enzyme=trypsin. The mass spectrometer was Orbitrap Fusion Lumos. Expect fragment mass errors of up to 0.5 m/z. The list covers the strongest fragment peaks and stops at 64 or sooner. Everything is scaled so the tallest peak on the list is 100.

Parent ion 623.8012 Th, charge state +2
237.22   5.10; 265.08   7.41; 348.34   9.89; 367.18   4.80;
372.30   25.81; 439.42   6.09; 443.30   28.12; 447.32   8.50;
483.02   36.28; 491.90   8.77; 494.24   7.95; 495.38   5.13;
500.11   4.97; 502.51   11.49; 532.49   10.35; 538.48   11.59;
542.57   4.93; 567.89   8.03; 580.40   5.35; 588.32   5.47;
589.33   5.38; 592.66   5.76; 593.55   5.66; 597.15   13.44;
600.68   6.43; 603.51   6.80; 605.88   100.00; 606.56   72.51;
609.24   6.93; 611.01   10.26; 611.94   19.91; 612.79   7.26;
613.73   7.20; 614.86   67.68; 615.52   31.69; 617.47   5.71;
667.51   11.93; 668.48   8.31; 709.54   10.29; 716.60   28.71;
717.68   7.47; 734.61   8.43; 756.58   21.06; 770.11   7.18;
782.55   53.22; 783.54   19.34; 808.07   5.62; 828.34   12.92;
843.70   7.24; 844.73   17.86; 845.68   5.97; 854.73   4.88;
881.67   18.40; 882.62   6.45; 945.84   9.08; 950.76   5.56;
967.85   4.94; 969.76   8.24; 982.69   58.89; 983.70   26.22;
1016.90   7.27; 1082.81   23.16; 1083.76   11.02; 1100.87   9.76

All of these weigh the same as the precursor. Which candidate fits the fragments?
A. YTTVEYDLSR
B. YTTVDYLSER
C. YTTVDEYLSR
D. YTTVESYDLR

It is C, YTTVDEYLSR.

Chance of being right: 99%
Ions assigned: a2 at 237.22, b3-H2O at 348.34, b4-H2O at 447.32, y8-H2O++ at 483.02, y8++ at 491.90, y4 at 538.48, y9++ at 542.57, b5 at 580.40, parent-H2O++ at 614.86, y5 at 667.51, b6 at 709.54, y6 at 782.55, y6 isotope at 783.54, y7 at 881.67, y7 isotope at 882.62, y8 at 982.69, y8 isotope at 983.70, y9 at 1083.76